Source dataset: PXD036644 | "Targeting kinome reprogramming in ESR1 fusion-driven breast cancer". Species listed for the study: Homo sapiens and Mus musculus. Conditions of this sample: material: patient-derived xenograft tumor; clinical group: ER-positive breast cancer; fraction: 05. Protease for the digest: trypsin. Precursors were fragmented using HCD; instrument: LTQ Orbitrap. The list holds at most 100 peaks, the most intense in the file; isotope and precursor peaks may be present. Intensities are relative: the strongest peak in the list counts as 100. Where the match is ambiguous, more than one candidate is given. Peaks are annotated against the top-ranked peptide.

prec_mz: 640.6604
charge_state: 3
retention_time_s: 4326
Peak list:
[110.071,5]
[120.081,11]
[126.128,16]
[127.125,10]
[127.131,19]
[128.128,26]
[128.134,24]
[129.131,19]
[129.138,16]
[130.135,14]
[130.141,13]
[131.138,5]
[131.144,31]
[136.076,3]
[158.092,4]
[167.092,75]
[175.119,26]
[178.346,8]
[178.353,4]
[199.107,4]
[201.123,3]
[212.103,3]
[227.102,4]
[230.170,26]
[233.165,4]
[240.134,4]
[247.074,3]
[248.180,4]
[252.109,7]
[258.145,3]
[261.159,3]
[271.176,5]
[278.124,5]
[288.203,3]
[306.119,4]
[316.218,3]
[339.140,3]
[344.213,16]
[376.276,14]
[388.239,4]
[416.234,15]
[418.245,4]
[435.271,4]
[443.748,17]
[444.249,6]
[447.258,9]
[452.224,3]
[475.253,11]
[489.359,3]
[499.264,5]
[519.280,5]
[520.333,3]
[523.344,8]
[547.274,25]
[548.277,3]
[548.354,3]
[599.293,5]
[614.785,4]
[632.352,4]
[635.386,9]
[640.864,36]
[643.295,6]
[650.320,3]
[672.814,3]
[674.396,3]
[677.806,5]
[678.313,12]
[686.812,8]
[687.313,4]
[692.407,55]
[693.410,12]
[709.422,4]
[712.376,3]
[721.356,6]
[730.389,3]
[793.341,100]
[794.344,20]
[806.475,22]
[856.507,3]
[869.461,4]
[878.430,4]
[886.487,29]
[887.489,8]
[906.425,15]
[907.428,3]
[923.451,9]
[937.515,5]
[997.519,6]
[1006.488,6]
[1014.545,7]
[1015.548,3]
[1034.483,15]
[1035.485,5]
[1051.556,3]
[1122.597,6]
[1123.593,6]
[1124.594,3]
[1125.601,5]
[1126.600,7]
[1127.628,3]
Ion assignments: 175.119 = y1 | 288.203 = y2 | 435.271 = y3 | 548.354 = y4 | 635.386 = y5 | 692.407 = y6 | 886.487 = y7 | 443.748 = y7²⁺ | 1014.545 = y8 | 1127.628 = y9 | 416.234 = b2 | 547.274 = b3 | 678.313 = b4 | 793.341 = b5 | 906.425 = b6 | 1034.483 = b7 | 614.785 = b8²⁺ | 643.295 = b9²⁺ | 686.812 = b10²⁺ | 158.092 = y1-NH3 | 271.176 = y2-NH3 | 418.245 = y3-NH3 | 674.396 = y6-H2O | 869.461 = y7-NH3 | 997.519 = y8-NH3 | 499.264 = y8-NH3²⁺ | 677.806 = b10-H2O²⁺ | 388.239 = a2 | 519.280 = a3 | 650.320 = a4 | 878.430 = a6 | 1006.488 = a7 | 201.123 = int SL | 233.165 = int LF-CO | 240.134 = int GSL-H2O | 247.074 = int MD | 252.109 = int H(+57.02)G | 258.145 = int GSL | 261.159 = int LF | 339.140 = int H(+57.02)GS | 452.224 = int H(+57.02)GSL | 110.071 = imm(H) | 120.081 = imm(F) | 230.170 = tag ion | 126.128 = tag reporter | 127.125 = tag reporter | 127.131 = tag reporter | 128.128 = tag reporter | 128.134 = tag reporter | 129.131 = tag reporter | 129.138 = tag reporter | 130.135 = tag reporter | 130.141 = tag reporter | 131.138 = tag reporter | 131.144 = tag reporter | 444.249 = y7²⁺ 13C | 548.277 = b3 13C | 687.313 = b10²⁺ 13C | 693.410 = y6 13C | 794.344 = b5 13C | 887.489 = y7 13C | 907.428 = b6 13C | 1015.548 = y8 13C | 1035.485 = b7 13C
Possible peptides:
1) (+229.16)-GEMMDLQH(+57.02)GSLFLR (prob. 90%)
PTMs: a TMT 6/10/11-plex tag on the N-terminus and carbamidomethylation on H8 | Formula: C80[13C]4H135N22[15N]O24S2 | Intensity explained: 71% | Bond coverage: 12 of 13 | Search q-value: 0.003 | Neutral mass: 1918.959 Da